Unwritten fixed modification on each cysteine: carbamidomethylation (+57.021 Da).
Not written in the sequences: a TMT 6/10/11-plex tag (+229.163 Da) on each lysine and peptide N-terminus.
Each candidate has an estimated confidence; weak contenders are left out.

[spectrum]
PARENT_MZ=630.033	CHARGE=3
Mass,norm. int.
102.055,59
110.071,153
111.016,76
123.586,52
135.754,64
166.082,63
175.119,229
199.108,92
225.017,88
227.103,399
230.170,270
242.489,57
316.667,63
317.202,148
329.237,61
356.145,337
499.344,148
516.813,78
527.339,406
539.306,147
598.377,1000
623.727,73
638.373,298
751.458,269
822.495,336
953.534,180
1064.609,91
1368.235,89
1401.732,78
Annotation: y1 = 175.12 | y4 = 539.31 | y5 = 638.37 | y6 = 751.46 | y7 = 822.50 | b1 = 317.20 | b3 = 527.34 | b4 = 598.38 | a3 = 499.34 | internal-PE-CO = 199.11 | internal-PE = 227.10 | internal-PEE = 356.15 | immonium E = 102.06 | immonium H = 110.07 | intact tag = 230.17
Potential peptides: {"SPIAPEELALVHNLR": "99%"}
Calculated mass: 1887.0781 Da
Explained intensity: 79%
Bond coverage: 8 of 14
Species: Homo sapiens
Precursor neutral mass: 1887.077 Da
Residues whose order the peaks leave open: P2-I3, P5-L8, H12-L14

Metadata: Sample species: Homo sapiens. The sample: material: lysate mix of HEK293, K-562, HepG2 cells and placenta; method: kinobeads pull-down, TMT labelled. Proteolysis: trypsin.